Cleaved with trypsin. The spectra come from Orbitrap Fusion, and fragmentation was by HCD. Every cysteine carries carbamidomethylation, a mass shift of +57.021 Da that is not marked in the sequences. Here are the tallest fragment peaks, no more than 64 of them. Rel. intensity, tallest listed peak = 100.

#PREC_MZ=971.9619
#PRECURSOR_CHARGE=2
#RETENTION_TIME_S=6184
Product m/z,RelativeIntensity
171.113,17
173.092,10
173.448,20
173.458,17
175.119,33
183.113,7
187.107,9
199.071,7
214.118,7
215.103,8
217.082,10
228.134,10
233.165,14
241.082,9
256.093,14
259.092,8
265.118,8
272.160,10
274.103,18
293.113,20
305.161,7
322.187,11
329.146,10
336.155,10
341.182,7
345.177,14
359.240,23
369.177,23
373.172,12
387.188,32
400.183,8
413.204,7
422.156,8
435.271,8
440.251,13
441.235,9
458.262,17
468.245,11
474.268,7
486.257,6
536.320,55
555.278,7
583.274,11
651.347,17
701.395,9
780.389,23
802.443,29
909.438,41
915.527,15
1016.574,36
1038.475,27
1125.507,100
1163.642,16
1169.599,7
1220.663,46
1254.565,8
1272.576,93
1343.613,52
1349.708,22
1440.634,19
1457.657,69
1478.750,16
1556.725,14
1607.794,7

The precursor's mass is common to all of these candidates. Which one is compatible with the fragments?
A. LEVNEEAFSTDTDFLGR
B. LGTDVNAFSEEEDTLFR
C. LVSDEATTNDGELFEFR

Option B: LGTDVNAFSEEEDTLFR.

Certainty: 90%
Peak labels: y9 1125.507 | y10 1272.576 | y12 1457.657 | y4 536.320 | y11 1343.613 | y7 909.438 | y1 175.119 | b4 387.188 | y8 1038.475 | b4-H2O 369.177 | y6 780.389 | y12-NH3 1440.634 | int(GTD) 274.103 | a5 458.262 | y5 651.347 | b2 171.113 | y13 1556.725 | int(GTD-H2O) 256.093 | int(GTDV) 373.172 | b5-H2O 468.245 | b6-NH3 583.274 | y2 322.187 | int(TD) 217.082 | b3 272.160 | int(DVN) 329.146 | int(DV-CO) 187.107 | int(EE-H2O) 241.082 | y3 435.271 | int(EE) 259.092 | int(DVNA) 400.183 | y10-H2O 1254.565 | int(DV) 215.103 | int(TD-H2O) 199.071 | int(VN) 214.118 | y2-NH3 305.161 | b5 486.257